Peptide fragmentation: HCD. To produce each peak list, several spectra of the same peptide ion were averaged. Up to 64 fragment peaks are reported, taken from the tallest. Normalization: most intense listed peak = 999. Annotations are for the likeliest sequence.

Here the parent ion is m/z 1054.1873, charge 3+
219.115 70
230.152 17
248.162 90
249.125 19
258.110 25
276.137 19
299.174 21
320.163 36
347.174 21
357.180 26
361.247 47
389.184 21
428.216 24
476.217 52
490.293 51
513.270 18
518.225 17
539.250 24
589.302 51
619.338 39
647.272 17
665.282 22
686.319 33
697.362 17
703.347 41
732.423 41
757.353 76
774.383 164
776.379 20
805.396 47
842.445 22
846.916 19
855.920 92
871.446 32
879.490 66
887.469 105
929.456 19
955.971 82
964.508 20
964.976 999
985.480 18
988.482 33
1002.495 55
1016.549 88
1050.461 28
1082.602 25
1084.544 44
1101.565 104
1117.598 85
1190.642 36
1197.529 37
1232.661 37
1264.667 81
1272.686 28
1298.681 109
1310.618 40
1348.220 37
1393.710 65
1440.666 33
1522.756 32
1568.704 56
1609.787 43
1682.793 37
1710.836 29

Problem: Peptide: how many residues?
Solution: Residues: 28.

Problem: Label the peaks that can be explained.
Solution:
* 219.115 = internal-AF
* 230.152 = y2-H2O
* 248.162 = y2
* 249.125 = internal-FT
* 258.110 = internal-AGE
* 320.163 = internal-AFT
* 361.247 = y3
* 490.293 = y4
* 619.338 = y5
* 697.362 = y11^2+
* 732.423 = y6
* 805.396 = y13^2+
* 846.916 = y14-H2O^2+
* 855.920 = y14^2+
* 879.490 = y7
* 929.456 = y15^2+
* 955.971 = y16-H2O^2+
* 964.976 = y16^2+
* 1016.549 = y8
* 1117.598 = y9
* 1264.667 = y10
* 1393.710 = y11
* 1522.756 = y12
* 1609.787 = y13
* 1710.836 = y14

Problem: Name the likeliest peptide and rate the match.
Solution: {"DGKYVLAGEGNKAFTSEEFTHFLEELTK": "confident"}